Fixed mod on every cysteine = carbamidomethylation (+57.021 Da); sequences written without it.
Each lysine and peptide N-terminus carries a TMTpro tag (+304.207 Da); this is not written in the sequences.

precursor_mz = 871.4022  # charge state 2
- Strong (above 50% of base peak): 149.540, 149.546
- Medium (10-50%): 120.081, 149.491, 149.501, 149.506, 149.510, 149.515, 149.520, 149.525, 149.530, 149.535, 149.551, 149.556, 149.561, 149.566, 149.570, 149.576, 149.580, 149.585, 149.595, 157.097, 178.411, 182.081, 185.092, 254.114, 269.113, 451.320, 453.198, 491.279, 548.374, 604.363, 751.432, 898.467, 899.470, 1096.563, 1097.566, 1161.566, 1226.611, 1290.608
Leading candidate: ADIFM(+15.99)FDEPSSY
Estimated probability: 99%
Mods: oxidation on M5
Elemental formula: C73[13C]7H113N13[15N]2O26S
Cleavages seen: 7 of 11
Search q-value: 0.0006
From protein: ATP-binding cassette sub-family E member 1 (ABCE1, P61221)
Protein positions: 235-246
Observed mass: 1740.790 Da
Cleavage: one end was not made by the enzyme
Assigned peaks: imm. F at 120.081, y1 at 182.081, y2 at 269.113, y4 at 453.198, b2 at 491.279, b3 at 604.363, b4 at 751.432, b5 at 898.467, b5 isotope at 899.470, b7-CH4SO at 1096.563

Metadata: Species: Homo sapiens. Protease: trypsin. Precursors were fragmented using HCD; instrument: Orbitrap Fusion Lumos.